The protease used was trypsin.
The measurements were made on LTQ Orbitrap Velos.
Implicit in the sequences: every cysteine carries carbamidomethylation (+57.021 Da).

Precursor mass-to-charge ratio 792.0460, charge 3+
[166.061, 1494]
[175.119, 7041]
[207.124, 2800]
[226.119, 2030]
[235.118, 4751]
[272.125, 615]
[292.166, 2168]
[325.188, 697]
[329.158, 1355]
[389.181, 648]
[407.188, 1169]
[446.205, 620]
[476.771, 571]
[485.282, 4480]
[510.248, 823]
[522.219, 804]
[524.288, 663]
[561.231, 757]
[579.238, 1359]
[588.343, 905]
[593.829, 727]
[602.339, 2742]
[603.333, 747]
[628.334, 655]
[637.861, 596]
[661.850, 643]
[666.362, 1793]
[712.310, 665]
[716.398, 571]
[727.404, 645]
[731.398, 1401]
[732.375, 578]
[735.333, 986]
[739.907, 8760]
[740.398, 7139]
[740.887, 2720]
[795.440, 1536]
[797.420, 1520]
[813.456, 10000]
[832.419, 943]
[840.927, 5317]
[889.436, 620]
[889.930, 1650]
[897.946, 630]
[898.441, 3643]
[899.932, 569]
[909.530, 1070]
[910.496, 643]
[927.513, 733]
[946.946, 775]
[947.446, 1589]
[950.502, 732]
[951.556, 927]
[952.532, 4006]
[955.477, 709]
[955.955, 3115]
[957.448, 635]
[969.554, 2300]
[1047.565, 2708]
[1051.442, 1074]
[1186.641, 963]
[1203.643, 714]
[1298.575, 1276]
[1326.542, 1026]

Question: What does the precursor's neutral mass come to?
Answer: Multiplying (m/z − 1.00728) by 3 gives a neutral mass of 2373.116 Da.

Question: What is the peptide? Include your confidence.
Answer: {"GDYKDN[Deamidated]SDFGAPHPQVQSVRR": "98%"}

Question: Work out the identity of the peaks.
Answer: {"y1": 175.119, "internal PH-CO": 207.124, "internal PQ": 226.119, "internal PH": 235.118, "internal YK": 292.166, "internal PQV": 325.188, "internal DYK": 407.188, "b4-H2O": 446.205, "y8-NH3(2+)": 476.771, "y8(2+)": 485.282, "internal DYKD": 522.219, "b5-H2O": 561.231, "b5": 579.238, "y10-NH3(2+)": 593.829, "y10(2+)": 602.339, "y11(2+)": 637.861, "y12(2+)": 666.362, "y13-NH3(2+)": 731.398, "y13(2+)": 739.907, "y14(2+)": 797.420, "y15-NH3(2+)": 832.419, "y15(2+)": 840.927, "y16-H2O(2+)": 889.436, "y16-NH3(2+)": 889.930, "y16(2+)": 898.441, "y17-H2O(2+)": 946.946, "y17-NH3(2+)": 947.446, "y8-H2O": 951.556, "y8-NH3": 952.532, "y17(2+)": 955.955, "y8": 969.554, "y10-NH3": 1186.641}

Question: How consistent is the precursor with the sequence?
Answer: theoretical_mz=792.0439; error=+2.7 ppm.